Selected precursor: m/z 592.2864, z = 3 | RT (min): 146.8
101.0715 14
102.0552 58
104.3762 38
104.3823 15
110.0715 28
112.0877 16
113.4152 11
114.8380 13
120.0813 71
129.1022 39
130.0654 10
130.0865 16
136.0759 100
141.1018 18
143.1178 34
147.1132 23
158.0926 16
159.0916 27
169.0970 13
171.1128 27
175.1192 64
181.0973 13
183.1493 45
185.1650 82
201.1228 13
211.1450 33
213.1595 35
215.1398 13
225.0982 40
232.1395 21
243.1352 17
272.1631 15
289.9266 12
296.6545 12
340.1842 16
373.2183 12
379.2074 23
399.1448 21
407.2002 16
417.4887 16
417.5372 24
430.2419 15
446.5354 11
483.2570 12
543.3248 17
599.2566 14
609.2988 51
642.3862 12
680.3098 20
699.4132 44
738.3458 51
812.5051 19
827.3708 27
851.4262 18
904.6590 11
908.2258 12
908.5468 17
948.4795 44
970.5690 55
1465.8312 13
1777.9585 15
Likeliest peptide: SHC(+71.04)LSVEPLETEFGR
Est. probability: 0.90
PTMs: propionamide on C3 | Molecular formula: C76H119N21O26S | Error: +1.0 ppm | Explained intensity: 36% | Cleavages seen: 10 of 14 | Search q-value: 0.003 | Taxon: Bordetella bronchiseptica | Observed mass: 1773.837 Da | Order not shown by the fragments: S1-H2, L4-S5, V6-E7, T11-E12
Labelled peaks:
175.12 y1
232.14 y2
379.21 y3
609.30 y5
738.35 y6
851.43 y7
948.48 y8
225.10 b2
399.14 b3
599.26 b5
827.37 b7
158.09 y1-NH3
340.18 internal-EPL
102.06 immonium E
110.07 immonium H
112.09 immonium R-NH3
120.08 immonium F

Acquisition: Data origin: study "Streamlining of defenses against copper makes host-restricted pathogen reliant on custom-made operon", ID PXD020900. The sample analysed here came from Bordetella bronchiseptica. For digestion, trypsin was used. Recorded on Q Exactive.